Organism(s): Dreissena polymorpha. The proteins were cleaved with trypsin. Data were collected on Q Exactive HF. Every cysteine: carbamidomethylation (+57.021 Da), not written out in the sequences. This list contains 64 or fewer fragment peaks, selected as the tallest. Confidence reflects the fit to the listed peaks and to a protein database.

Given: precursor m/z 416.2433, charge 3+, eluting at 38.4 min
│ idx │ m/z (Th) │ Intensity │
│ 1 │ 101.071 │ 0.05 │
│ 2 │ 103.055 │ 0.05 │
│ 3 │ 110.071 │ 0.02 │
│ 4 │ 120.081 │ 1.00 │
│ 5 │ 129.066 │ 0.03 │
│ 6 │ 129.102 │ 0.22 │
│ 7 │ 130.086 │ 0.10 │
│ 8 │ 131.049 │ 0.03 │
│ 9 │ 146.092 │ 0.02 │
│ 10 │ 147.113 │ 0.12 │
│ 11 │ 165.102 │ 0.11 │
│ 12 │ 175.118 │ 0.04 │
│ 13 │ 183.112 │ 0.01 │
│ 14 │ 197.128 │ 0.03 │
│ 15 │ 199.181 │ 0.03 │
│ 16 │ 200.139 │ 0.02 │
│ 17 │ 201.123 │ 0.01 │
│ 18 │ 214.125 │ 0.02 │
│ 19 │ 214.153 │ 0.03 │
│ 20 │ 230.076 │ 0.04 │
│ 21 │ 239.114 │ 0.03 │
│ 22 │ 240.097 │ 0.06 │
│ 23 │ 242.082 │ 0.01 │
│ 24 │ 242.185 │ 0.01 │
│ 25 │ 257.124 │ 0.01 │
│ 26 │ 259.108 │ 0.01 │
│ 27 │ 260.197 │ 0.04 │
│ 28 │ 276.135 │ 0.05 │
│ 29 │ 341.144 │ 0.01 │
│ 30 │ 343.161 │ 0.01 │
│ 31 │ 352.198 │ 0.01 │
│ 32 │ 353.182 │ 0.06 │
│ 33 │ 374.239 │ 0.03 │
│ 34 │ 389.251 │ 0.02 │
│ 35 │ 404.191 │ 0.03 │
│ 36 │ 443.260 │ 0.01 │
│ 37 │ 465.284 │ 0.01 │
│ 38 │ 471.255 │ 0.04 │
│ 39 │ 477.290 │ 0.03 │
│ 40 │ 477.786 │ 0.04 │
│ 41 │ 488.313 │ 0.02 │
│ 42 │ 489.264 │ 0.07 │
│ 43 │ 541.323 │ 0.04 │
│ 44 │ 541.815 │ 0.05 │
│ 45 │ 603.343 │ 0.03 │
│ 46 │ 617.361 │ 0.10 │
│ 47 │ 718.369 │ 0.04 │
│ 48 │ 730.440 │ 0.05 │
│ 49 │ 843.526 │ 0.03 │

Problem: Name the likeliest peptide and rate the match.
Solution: FQQLIKDNIK
Confidence in the match: 0.99

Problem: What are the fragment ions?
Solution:
imm Q: 101.071
imm F: 120.081
y1-H2O: 129.102
y1-NH3: 130.086
y1: 147.113
int DN: 230.076
y2-H2O: 242.185
int QQ: 257.124
b2-NH3: 259.108
y2: 260.197
b2: 276.135
int DNI: 343.161
y3: 374.239
b3: 404.191
y4-H2O: 471.255
y8-H2O++: 477.290
y8-NH3++: 477.786
y4: 489.264
y9-H2O++: 541.323
y9-NH3++: 541.815
y5: 617.361
y6: 730.440
y7: 843.526

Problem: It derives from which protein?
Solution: methylmalonate-semialdehyde dehydrogenase (CoA acylating) (DPMN_094828, A0A9D4L5R8), residues 96 to 105.